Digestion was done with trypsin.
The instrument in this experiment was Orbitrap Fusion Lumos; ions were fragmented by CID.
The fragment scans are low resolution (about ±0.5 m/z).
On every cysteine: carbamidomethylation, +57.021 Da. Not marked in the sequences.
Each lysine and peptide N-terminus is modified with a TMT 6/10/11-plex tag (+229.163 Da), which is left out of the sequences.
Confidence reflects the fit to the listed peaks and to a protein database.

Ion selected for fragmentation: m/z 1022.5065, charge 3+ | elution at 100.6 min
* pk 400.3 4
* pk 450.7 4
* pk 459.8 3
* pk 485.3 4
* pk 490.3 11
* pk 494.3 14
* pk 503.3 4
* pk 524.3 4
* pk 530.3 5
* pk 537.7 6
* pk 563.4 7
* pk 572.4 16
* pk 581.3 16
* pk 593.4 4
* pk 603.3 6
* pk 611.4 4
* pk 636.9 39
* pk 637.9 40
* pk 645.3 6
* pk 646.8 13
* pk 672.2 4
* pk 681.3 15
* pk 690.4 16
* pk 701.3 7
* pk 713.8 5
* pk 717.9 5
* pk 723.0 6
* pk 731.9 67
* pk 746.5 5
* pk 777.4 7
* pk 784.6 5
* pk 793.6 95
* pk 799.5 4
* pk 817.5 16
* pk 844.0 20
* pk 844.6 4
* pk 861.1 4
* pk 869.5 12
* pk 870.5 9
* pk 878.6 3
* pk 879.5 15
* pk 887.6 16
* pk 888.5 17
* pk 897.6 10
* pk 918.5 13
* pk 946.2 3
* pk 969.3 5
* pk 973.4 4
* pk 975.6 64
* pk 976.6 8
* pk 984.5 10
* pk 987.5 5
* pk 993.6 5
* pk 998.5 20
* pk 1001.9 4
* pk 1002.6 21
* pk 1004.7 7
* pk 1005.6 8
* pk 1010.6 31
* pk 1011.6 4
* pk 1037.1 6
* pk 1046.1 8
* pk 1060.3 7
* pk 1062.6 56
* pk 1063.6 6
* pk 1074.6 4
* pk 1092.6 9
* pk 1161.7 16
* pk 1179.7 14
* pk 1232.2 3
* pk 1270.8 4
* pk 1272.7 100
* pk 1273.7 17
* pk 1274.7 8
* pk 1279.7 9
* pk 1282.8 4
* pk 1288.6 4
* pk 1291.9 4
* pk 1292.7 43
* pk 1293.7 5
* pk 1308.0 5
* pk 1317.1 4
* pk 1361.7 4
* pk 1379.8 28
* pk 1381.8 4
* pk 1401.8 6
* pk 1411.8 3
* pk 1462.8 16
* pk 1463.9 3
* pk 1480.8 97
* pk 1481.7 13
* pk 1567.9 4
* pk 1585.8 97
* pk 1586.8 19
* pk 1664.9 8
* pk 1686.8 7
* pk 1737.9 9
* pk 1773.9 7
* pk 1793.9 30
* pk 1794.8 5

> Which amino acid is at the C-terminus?
Arginine, R.

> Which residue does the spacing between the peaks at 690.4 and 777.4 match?
They sit 87.0 apart, and that matches serine (S) (residue mass 87.0).

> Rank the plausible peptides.
NSVDTATSSSLSTPSEPLSPTSSLGEER, probability 99%

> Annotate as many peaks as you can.
y4 490.3, b3 530.3, y5 603.3, y12^2 636.9, b4 645.3, b11^2 646.8, y6 690.4, b5 746.5, y7 777.4, y15^2 793.6, b6-18 799.5, b6 817.5, y16^2 844.0, y17^2 887.6, b16-18^2 888.5, b16^2 897.6, b7 918.5, b17^2 946.2, y9 975.6, y9 isotope 976.6, b18-18^2 993.6, b18^2 1002.6, b8 1005.6, b19-18^2 1037.1, b19^2 1046.1, y10 1062.6, y10 isotope 1063.6, b9 1092.6, b10-18 1161.7, b10 1179.7, b23^2 1232.2, y12 1272.7, y12 isotope 1273.7, b24-18^2 1279.7, b11 1292.7, b11 isotope 1293.7, b12 1379.8, b26^2 1381.8, y13 1401.8, b13-18 1462.8, b13-18 isotope 1463.9, b13 1480.8, b13 isotope 1481.7, y15-18 1567.9, y15 1585.8, y15 isotope 1586.8, b15 1664.9, y17 1773.9, b16 1793.9, b16 isotope 1794.8

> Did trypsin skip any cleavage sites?
No site was missed.

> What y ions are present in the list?
y4, y5, y6, y7, y9, y10, y12, y13, y15, y16 and y17.

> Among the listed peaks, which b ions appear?
b3, b4, b5, b6, b7, b8, b9, b10, b11, b12, b13, b15, b16, b17, b18, b19, b23 and b26.